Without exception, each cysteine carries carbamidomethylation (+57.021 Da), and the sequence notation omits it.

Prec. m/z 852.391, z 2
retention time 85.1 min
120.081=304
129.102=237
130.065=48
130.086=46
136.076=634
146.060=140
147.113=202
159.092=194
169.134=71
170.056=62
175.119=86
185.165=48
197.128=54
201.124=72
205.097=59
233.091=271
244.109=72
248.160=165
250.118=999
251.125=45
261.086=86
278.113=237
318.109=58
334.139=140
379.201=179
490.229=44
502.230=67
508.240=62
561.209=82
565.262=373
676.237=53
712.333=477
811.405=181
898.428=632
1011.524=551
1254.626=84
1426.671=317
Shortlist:
- NYGDGWISVFGEMTK - 99%
Modified residues: none
Molecular formula: C77H110N18O24S
Monoisotopic mass: 1702.7661 Da
Explained intensity: 87%
Bonds covered: 11 of 14
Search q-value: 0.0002
Organism: Dreissena polymorpha
Fragment assignments:
120.081=304 = imm F
129.102=237 = y1-H2O
130.065=48 = ?
130.086=46 = y1-NH3
136.076=634 = imm Y
146.060=140 = ?
147.113=202 = y1
159.092=194 = imm W
169.134=71 = ?
170.056=62 = ?
175.119=86 = ?
185.165=48 = ?
197.128=54 = ?
201.124=72 = IS internal
205.097=59 = FG internal
233.091=271 = ?
244.109=72 = GW internal
248.160=165 = y2
250.118=999 = a2
251.125=45 = ?
261.086=86 = b2-NH3
278.113=237 = b2
318.109=58 = b3-NH3
334.139=140 = FGE internal
379.201=179 = y3
490.229=44 = y4-H2O
502.230=67 = ?
508.240=62 = y4
561.209=82 = ?
565.262=373 = y5
676.237=53 = b6-NH3
712.333=477 = y6
811.405=181 = y7
898.428=632 = y8
1011.524=551 = y9
1254.626=84 = y11
1426.671=317 = y13

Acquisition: The biological material was derived from Dreissena polymorpha. enzyme=trypsin. Instrument: Q Exactive HF.